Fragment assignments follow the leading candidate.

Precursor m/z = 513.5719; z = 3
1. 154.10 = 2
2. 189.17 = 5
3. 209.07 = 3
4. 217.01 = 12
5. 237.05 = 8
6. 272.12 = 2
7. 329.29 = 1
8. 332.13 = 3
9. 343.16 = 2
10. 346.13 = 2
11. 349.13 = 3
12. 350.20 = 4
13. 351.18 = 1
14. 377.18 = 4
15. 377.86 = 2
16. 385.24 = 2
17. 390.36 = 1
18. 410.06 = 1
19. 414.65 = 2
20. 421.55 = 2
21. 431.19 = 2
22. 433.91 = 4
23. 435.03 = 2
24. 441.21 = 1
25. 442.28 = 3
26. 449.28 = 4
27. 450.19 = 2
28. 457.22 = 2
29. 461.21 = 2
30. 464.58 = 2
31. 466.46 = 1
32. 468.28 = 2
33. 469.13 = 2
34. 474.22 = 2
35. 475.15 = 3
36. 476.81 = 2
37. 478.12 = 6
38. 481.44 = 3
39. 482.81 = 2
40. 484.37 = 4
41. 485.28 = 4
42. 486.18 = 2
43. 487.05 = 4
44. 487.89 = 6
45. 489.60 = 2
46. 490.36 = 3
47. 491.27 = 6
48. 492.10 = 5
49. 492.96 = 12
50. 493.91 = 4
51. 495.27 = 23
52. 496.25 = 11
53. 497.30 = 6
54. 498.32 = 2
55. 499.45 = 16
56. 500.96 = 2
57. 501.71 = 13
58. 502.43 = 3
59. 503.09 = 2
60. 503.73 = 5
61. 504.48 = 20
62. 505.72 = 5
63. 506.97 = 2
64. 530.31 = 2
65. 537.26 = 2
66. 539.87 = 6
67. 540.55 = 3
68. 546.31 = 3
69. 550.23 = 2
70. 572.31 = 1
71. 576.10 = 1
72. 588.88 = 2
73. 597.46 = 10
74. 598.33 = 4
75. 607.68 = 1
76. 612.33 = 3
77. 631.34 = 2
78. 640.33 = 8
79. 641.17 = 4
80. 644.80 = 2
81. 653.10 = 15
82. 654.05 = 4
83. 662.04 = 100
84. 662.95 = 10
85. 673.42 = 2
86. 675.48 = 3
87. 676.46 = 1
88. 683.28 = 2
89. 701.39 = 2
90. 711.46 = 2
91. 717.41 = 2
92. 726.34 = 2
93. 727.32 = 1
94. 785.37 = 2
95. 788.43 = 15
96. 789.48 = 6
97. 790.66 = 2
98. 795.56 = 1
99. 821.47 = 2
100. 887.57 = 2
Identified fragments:
546.31,y4
675.48,y5 +E
539.87,y9(2+)
597.46,y10(2+) +D
662.04,y11(2+) +E
217.01,b2 +SE
461.21,b4 +ED
653.10,y11-H2O(2+)
189.17,a2
676.46,y5 13C
Best candidate: SEEDMKGSEDLK[Carbamyl]K, probability 60%; alternatively SEEDMKGSEDLKK[Carbamyl], probability 15%; alternatively SEEDMK[Carbamyl]GSEDLKK, probability 5%
From protein: Myoglobin (Mb, P04247)
Protein positions: 52-64
Observed mass: 1537.694 Da

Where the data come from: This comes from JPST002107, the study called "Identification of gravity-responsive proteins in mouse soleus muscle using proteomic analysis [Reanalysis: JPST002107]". Organism of origin: Mus musculus. Recorded for this sample: strain: C57BL/6J; material: soleus muscle; treatment: hypergravity. The digest was prepared with trypsin. What were the spectra measured on? LTQ Orbitrap Elite. The fragment scans are low resolution (about ±0.5 m/z).